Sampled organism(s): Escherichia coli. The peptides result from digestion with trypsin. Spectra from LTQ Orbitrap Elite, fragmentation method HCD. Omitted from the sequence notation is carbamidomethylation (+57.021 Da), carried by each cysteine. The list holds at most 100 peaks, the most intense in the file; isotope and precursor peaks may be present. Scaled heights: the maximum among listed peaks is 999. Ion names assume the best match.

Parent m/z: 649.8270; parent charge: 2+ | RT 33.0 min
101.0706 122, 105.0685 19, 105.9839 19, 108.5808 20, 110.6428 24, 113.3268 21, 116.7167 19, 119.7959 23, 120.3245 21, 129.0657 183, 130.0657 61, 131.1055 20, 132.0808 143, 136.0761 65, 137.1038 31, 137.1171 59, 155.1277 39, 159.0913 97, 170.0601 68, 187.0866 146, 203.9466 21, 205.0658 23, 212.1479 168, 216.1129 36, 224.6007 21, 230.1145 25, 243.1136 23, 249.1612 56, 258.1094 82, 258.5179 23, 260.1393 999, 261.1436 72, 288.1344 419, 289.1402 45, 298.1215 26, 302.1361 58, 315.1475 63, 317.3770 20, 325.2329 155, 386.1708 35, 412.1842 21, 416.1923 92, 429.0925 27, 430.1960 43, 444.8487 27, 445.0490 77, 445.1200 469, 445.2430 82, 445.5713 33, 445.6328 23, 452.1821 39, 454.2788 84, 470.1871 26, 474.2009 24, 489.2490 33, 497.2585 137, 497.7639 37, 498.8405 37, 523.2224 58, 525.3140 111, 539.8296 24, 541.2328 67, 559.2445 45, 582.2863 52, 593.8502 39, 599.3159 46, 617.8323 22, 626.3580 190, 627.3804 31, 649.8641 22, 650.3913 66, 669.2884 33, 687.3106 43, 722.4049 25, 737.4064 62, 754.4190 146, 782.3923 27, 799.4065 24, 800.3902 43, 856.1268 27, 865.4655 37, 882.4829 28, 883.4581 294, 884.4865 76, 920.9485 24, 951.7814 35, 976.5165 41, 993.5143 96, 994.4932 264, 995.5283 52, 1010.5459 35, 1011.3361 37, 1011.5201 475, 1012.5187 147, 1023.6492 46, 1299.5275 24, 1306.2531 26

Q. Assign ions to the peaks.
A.
y1 +K(+8.01): 155.1277
y2 +G: 212.1479
y3 +L: 325.2329
y4 +E: 454.2788
y5 +A: 525.3140
y6 +T: 626.3580
y7 +Q: 754.4190
y8 +E: 883.4581
y9 +Q: 1011.5201
b2 +TW: 288.1344
b3 +Q: 416.1923
y1-H2O: 137.1171
y8-H2O: 865.4655
y9-H2O: 993.5143
y9-NH3: 994.4932
y9-H2O(2+): 497.2585
a2: 260.1393
QT internal: 230.1145
QE internal: 258.1094
TAE internal: 302.1361
WQ internal: 315.1475
EQTA internal: 430.1960
Imm-Q: 101.0706
Imm-W: 159.0913
a2 13C: 261.1436
b2 13C: 289.1402
y9-H2O(2+) 13C: 497.7639
y9 13C: 1012.5187

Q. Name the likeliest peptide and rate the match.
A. TWQEQTAELGK(+8.01), almost certain

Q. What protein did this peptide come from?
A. Galactose-1-phosphate uridylyltransferase (galT, P09148), residues 133 to 143.

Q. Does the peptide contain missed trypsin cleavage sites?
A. None.

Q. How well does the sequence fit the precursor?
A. Error in ppm: +0.1 (calculated m/z 649.8270).

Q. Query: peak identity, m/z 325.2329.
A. The peak at m/z 325.2329 is the ion y3, which here means the last 3 residues (LGK), charge 1+.